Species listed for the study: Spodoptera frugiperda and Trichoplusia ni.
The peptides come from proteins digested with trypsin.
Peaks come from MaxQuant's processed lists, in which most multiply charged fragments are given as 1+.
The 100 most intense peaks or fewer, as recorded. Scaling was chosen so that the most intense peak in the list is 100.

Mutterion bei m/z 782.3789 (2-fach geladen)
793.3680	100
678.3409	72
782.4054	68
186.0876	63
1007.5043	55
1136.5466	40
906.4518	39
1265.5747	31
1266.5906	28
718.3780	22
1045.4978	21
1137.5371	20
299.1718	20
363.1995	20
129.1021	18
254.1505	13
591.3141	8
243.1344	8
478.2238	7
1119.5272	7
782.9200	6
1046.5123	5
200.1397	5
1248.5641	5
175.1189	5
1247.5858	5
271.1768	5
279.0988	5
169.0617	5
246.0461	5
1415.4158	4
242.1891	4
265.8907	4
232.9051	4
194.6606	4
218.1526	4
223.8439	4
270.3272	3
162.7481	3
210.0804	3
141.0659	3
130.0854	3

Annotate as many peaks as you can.
169.06 [b2-NH3+]; 175.12 [y1+]; 186.09 [b2+]; 243.13 [internal IE]; 271.18 [a3+]; 299.17 [b3+]; 363.20 [y3+]; 478.22 [y4+]; 591.31 [y5+]; 678.34 [y6+]; 793.37 [y7+]; 906.45 [y8+]; 1007.50 [y9+]; 1119.53 [y10-NH3+]; 1136.55 [y10+]; 1247.59 [y11-H2O+]; 1248.56 [y11-NH3+]; 1265.57 [y11+]

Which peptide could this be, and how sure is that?
ANIEETLN[+0.9840]SLDSTR (0.99)

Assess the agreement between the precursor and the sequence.
The error is +0.5 ppm relative to the theoretical m/z of 782.3785.

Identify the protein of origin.
Titin homolog (LOC113492311, A0A7E5VBA9, Trichoplusia ni), residues 90 to 103.

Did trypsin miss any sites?
No missed cleavages.

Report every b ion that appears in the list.
b2 and b3.